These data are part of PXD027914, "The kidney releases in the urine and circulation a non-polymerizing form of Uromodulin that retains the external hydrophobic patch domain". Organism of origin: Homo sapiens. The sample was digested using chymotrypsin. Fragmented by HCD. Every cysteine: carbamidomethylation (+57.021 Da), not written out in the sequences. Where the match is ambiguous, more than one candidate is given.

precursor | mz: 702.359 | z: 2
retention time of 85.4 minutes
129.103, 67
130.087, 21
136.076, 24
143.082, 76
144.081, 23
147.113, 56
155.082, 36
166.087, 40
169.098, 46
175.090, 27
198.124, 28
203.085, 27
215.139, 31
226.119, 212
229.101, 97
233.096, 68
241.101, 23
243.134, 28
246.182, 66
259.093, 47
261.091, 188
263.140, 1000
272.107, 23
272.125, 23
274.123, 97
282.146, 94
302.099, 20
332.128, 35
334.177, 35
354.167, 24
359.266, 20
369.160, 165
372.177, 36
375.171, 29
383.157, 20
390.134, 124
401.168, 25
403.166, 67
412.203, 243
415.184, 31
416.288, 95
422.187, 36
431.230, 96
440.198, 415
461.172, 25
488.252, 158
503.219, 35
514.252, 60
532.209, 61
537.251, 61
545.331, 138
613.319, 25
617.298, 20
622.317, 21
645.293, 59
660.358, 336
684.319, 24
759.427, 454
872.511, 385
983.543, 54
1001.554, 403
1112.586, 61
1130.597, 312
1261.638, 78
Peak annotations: 759.427 (y7), 1001.554 (y9), 872.511 (y8), 660.358 (y6), 1130.597 (y10), 261.091 (ME internal), 545.331 (y5), 390.134 (MEE internal), 274.123 (b3), 416.288 (y4), 1261.638 (y11), 143.082 (b2), 233.096 (ME-CO internal), 129.103 (y1-H2O), 403.166 (b4), 246.182 (y2), 1112.586 (y10-H2O), 532.209 (b5), 645.293 (b6), 147.113 (y1), 983.543 (y9-H2O), 259.093 (EE internal), 372.177 (EEL internal), 332.128 (AME internal), 503.219 (MEEL internal), 215.139 (EL-CO internal), 415.184 (DEGL internal), 375.171 (a4), 243.134 (EL internal), 175.090 (AM-CO internal), 203.085 (AM internal), 401.168 (VDEG internal), 461.172 (AMEE internal), 354.167 (EEL-H2O internal), 622.317 (y11-H2O++), 130.087 (y1-NH3), 302.099 (DEG internal), 359.266 (y3), 617.298 (a6)
Rank 1: AAMEELVDEGLVK [99%]
Modified residues: none | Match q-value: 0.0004 | Protein: Aldo-keto reductase family 1 member B1 (AKR1B1, P15121) | Protein positions: 143-155